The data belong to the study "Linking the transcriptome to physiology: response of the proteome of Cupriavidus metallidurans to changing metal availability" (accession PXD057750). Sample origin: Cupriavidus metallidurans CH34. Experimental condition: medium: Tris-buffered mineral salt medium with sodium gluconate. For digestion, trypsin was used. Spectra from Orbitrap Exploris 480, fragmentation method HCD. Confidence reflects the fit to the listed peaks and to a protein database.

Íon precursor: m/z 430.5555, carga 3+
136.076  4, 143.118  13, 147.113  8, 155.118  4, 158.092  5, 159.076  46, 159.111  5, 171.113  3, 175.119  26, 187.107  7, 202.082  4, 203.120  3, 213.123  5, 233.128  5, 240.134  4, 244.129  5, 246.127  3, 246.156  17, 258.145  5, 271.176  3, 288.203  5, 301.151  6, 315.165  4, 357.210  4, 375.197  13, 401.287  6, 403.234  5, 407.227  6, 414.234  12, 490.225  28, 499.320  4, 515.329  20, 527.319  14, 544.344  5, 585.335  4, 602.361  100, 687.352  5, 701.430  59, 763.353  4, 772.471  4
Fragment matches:
175.12 y1+
246.16 y2+
375.20 y3+
490.23 y4+
244.13 b2+
357.21 b3+
414.23 b4+
527.32 b5+
687.35 b6+
158.09 y1-NH3+
499.32 a5+
Candidate peptides:
* KDLGLC[Carbamidomethyl]LDEAR [0.99]
PTMs: carbamidomethylation on C6; Molecular formula: C53H92N16O19S; Mass error: +0.1 ppm; Matched intensity: 28%; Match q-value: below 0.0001; Organism: Cupriavidus metallidurans; Measured neutral mass: 1288.645 Da
Probably co-isolated: SAVSNLLR, 2+, precursor 430.25. Ions: b2+ 159.08, b3+ 258.15, y2+ 288.20, y3+ 401.29, y4+ 515.33, y5+ 602.36, y6+ 701.43, y7+ 772.47